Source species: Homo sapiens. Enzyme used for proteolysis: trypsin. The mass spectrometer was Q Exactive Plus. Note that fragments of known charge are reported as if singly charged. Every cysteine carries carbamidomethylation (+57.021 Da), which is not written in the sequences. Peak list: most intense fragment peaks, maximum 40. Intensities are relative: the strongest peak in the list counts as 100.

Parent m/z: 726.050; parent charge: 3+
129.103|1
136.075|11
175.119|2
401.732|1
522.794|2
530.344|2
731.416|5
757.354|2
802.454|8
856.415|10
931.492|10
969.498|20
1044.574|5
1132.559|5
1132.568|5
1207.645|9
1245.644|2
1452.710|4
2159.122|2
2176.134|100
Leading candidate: ERVEAGDVIYIEANSGAVKR
Certainty: 90%
Mods: none
Molecular formula: C93H154N28O32
Theoretical neutral mass: 2175.1284 Da
Intensity explained: 94%
Backbone bonds with an ion: 9 of 19
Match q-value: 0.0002
Protein match: RuvB-like 1 (RUVBL1, Q9Y265)
Measured neutral mass: 2175.128 Da
Residues whose order the peaks leave open: E1-D7, N14-S15, G16-K19
Annotated peaks:
mz,ion
2176.134,prec+
969.498,b(9)+
136.075,immonium Y
856.415,b(8)+
931.492,y(9)+
1207.645,y(11)+
802.454,y(8)+
1044.574,y(10)+
731.416,y(7)+
1132.568,b(10)+
1245.644,b(11)+
757.354,b(7)+
175.119,y(1)+
522.794,y(10)++
530.344,y(5)+
401.732,y(8)++